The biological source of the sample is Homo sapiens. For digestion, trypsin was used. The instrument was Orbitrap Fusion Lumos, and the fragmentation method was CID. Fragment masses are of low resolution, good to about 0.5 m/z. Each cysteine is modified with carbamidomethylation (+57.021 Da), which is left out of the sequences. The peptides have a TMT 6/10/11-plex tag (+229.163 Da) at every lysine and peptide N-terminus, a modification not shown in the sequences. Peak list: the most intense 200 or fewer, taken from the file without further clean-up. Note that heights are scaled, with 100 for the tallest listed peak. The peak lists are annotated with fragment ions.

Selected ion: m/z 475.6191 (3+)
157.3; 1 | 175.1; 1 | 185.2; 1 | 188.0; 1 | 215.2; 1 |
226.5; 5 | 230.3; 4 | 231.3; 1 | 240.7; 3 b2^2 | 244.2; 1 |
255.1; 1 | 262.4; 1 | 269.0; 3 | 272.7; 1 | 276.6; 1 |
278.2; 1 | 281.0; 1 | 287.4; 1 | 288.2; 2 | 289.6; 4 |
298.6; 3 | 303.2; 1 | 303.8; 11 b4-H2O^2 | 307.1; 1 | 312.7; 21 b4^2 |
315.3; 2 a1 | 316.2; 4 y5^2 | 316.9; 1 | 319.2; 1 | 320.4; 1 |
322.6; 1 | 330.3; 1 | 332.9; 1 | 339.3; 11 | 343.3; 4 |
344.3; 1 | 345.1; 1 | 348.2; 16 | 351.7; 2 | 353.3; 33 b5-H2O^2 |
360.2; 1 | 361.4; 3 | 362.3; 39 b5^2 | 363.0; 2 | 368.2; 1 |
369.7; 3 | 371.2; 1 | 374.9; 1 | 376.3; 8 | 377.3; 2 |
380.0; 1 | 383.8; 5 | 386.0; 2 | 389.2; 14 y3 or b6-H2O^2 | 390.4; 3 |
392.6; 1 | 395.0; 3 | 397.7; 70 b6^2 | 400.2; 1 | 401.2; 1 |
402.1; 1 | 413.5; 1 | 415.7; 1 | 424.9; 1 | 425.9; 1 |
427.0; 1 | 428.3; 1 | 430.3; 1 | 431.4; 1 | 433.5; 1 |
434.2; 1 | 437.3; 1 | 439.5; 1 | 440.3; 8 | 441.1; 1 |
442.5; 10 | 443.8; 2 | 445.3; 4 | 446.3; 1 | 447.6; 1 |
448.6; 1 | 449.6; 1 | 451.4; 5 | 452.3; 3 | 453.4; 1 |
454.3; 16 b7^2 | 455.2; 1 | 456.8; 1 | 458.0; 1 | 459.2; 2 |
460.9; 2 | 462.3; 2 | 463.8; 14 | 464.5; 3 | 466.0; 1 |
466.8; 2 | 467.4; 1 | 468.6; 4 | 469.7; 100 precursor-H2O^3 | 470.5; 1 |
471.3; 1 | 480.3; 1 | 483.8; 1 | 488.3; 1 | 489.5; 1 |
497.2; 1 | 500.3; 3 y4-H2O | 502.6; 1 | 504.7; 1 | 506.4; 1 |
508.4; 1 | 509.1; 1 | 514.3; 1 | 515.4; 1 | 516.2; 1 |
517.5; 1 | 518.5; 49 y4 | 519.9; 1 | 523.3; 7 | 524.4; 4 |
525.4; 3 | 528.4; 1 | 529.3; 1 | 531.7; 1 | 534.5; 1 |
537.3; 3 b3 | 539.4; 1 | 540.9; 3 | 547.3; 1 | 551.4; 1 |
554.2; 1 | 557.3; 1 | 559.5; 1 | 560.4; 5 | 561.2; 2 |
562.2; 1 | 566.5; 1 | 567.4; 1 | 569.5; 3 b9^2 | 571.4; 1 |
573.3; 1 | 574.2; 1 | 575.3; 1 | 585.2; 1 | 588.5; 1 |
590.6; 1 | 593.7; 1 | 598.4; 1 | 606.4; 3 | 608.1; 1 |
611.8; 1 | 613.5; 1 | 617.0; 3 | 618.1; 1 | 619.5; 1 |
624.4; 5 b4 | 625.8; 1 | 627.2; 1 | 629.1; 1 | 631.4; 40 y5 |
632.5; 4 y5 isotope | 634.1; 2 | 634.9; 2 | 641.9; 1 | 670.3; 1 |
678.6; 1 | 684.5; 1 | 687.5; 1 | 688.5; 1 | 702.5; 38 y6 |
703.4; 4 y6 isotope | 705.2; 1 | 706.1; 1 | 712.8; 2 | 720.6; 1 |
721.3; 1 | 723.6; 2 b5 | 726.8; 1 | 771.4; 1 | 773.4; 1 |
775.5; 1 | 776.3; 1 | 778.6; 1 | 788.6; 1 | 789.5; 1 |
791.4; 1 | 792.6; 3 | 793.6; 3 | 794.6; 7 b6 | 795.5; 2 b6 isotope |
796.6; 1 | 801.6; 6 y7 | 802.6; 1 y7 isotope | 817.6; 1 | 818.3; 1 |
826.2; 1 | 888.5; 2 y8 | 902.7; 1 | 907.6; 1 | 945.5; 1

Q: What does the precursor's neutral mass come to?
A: 1423.835 Da, which is the difference m/z − 1.00728 multiplied by 3.

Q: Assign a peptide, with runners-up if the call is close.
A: IHGSVALETLR
Chance of being right: 0.99